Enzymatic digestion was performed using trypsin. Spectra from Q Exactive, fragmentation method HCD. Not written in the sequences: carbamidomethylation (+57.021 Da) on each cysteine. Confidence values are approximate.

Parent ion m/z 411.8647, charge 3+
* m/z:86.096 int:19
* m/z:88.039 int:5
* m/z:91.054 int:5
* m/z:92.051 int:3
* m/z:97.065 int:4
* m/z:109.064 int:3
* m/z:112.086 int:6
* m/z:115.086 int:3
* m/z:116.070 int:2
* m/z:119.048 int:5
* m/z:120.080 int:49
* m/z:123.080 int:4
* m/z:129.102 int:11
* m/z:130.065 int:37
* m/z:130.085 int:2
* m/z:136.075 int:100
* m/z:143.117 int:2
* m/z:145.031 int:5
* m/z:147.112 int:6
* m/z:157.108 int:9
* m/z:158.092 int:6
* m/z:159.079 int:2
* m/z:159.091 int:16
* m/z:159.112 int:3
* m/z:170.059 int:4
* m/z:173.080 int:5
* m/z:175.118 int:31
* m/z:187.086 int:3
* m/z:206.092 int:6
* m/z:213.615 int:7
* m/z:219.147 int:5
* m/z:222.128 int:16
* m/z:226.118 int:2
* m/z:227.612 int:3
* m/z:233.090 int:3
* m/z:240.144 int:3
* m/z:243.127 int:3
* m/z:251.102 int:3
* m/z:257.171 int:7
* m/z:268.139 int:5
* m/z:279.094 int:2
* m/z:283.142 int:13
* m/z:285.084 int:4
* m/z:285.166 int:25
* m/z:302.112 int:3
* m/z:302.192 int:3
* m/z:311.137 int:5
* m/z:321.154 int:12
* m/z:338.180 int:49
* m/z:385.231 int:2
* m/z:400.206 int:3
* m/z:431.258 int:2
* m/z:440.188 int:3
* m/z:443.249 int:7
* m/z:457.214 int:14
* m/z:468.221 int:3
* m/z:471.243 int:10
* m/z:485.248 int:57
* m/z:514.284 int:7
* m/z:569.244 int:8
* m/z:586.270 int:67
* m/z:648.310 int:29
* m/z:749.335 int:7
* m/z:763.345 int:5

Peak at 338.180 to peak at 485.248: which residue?
The observed gap, 147.068, agrees with the residue mass of phenylalanine (F), 147.068.

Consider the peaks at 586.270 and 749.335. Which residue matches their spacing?
The peaks are 163.065 apart, matching tyrosine (Y) with residue mass 163.063.

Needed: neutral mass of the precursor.
The neutral mass is 1232.572 Da, from (m/z − 1.00728) × 3.

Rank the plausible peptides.
RQWDYFYR
Conf.: 0.99
Could also be: none

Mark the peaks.
136.075: imm Y
586.270: b4
485.248: y3
120.080: imm F
338.180: y2
175.118: y1
648.310: y4
285.166: b2
159.091: imm W
283.142: internal YF-28
321.154: y2-17
471.243: b3
157.108: y1-18
569.244: b4-17
749.335: b5
443.249: a3
257.171: a2
158.092: y1-17
112.086: imm R-17
88.039: imm D
268.139: b2-17
311.137: internal YF
468.221: y3-17
440.188: b6-17^2+
243.127: y3^2+
227.612: b3-17^2+
302.112: internal WD
251.102: internal DY-28
279.094: internal DY